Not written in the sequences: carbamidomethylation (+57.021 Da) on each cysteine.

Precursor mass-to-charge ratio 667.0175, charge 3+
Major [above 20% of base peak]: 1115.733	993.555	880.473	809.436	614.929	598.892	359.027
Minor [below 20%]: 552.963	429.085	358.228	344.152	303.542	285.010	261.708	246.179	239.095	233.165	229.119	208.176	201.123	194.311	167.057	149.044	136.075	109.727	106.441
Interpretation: DLSGAAGSSLFLAAEYSIVK
Confidence in the match: very likely, 90%
Also possible: none close
Formula: C90H143N21O30
Calculated mass: 1998.0310 Da
Intensity explained: 42%
Backbone bonds with an ion: 5 of 19
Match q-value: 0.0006
Residues the ladder does not order: D1-L2, S3-F11, A14-I18, V19-K20
Annotation: y(2) (246.18), y(7) (809.44), y(8) (880.47), y(9) (993.56), b(2) (229.12), a(2) (201.12), immonium Y (136.08)

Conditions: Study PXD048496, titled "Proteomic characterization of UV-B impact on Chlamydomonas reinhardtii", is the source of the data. This one is from Chlamydomonas reinhardtii. Sample conditions: material: cells, membrane-enriched pellet; treatment: UV-B; time: 16 h; medium: High Salt Medium. For digestion, trypsin was used. Which instrument? Q Exactive HF.